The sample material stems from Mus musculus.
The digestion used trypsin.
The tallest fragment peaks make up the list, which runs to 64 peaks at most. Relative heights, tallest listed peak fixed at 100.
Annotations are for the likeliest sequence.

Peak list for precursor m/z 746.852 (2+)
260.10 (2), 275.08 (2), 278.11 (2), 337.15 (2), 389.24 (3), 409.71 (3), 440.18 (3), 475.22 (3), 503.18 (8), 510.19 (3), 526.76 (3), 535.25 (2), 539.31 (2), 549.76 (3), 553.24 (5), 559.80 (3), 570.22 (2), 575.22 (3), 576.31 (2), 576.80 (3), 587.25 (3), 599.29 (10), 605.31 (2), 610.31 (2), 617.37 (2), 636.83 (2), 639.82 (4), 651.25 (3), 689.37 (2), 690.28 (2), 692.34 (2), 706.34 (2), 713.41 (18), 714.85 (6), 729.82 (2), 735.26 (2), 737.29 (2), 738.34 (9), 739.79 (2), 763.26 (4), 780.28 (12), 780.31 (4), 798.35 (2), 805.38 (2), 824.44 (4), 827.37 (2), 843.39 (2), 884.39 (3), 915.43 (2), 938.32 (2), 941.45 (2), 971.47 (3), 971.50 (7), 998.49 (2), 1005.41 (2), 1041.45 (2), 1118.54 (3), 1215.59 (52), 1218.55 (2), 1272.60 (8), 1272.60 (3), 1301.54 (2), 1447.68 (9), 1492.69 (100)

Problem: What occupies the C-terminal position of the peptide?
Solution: Lysine (K)

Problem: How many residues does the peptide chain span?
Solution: 12 residues.

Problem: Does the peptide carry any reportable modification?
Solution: Yes, the peptide carries carbamidomethylation on the N-terminus and oxidation on M4.

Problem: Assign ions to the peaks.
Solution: 389.24 is y3 +IEK; 713.41 is y6 +PQV; 971.50 is y8 +EE; 1118.54 is y9 +M[Oxidation]; 1215.59 is y10 +P; 1272.60 is y11 +G; 278.11 is b2 +[Carbamidomethyl]-YG; 651.25 is b5 +PM[Oxidation]E; 780.28 is b6 +E; 1005.41 is b8 +PQ; 824.44 is y7-H2O; 599.29 is y10-H2O++; 260.10 is b2-H2O; 714.85 is precursor-CH4SO++; 738.34 is precursor-NH3++; 1492.69 is precursor; 503.18 is int(PM[Oxidation]EE)

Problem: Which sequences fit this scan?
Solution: [Carbamidomethyl]-YGPM[Oxidation]EEPQVIEK
Reliability: strong

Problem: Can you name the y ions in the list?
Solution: y3, y6, y8, y9, y10 and y11.

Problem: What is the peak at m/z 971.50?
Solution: The annotation at m/z 971.50 is y8, which stands for the last 8 residues (EEPQVIEK), charge 1+.

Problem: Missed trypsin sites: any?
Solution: None.

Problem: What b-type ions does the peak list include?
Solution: b2, b5, b6 and b8.